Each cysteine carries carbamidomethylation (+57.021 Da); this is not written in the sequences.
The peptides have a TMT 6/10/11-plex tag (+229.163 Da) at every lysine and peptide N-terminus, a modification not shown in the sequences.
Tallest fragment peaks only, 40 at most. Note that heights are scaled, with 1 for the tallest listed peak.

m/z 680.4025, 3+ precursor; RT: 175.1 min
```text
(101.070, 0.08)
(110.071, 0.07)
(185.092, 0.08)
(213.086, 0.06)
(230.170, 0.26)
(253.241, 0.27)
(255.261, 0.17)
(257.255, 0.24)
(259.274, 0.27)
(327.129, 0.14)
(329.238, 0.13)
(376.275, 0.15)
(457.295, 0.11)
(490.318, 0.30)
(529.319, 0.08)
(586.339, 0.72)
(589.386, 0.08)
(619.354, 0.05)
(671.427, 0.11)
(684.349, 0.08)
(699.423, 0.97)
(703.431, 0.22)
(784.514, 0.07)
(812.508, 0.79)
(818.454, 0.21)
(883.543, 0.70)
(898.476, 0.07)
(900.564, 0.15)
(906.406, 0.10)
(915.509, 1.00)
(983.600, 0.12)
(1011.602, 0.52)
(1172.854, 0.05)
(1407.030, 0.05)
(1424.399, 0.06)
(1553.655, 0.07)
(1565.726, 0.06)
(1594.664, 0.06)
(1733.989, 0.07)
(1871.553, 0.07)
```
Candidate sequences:
#1 VQELLAQIPDNVNK | near certain, 99%
Modified residues: only the fixed ones
Theoretical neutral mass: 2038.1828 Da
Matched intensity: 76%
Bonds covered: 13 of 13
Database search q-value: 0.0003
From protein: Nesprin-1 (MGAL_10B088968, A0A8B6F2T3)
Protein's organism: Mytilus galloprovincialis
Measured neutral mass: 2038.186 Da
Order not shown by the fragments: none
Annotated peaks:
101.070 → imm Q
185.092 → internal PD-CO
213.086 → internal PD
230.170 → intact tag
327.129 → internal PDN
329.238 → b1
376.275 → y1
457.295 → b2
490.318 → y2
586.339 → b3
589.386 → y3
671.427 → a4
699.423 → b4
703.431 → y4
784.514 → a5
812.508 → b5
818.454 → y5
883.543 → b6
898.476 → y6-NH3
915.509 → y6
1011.602 → b7

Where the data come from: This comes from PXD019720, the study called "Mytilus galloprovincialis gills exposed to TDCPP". Source organism: Mytilus galloprovincialis. The sample: run type: fraction series; material: gills; mixed conditions: control, solvent control (acetone) and TDCPP 10 µg/L at 7 and 28 days; extract: high pH reversed-phase peptide fraction; fraction: fraction 6. The proteins underwent trypsin digestion. Measurements were performed with LTQ Orbitrap Elite as the instrument.